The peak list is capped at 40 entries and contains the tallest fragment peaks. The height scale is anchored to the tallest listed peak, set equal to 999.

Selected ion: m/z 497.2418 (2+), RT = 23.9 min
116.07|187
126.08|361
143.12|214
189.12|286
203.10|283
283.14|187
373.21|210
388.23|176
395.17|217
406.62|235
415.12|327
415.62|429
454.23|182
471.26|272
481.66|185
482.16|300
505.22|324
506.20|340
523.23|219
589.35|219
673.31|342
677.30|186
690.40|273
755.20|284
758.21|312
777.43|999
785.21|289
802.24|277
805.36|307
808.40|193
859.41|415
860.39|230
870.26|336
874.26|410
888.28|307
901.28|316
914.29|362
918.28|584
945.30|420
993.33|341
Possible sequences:
#1 QHEQPGQGI [very strong, 99%]
Chemical formula: C41H64N14O15; Error: +1.5 ppm; Backbone bonds with an ion: 4 of 8; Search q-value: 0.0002; Organism: Homo sapiens; Observed mass: 992.469 Da; Order not fixed by the main ion series: Q1-E3, P5-G6, G8-I9
Fragment matches: y2 +GI at 189.12; y5 +PGQ at 471.26; b3 +QHE at 395.17; b4 +Q at 523.23; b6 +PG at 677.30; b7 +Q at 805.36; y5-17 at 454.23; b4-18 at 505.22; b4-17 at 506.20

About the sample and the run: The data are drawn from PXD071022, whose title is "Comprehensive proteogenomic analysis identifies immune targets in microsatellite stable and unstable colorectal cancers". The sample under study is from Homo sapiens. The sample: material: primary tumor tissue (colon); clinical group: colorectal adenocarcinoma; extract: HLA class I peptides (W6/32 immunoprecipitation). Prep note: protease digestion skipped. Acquisition was done on Orbitrap Ascend.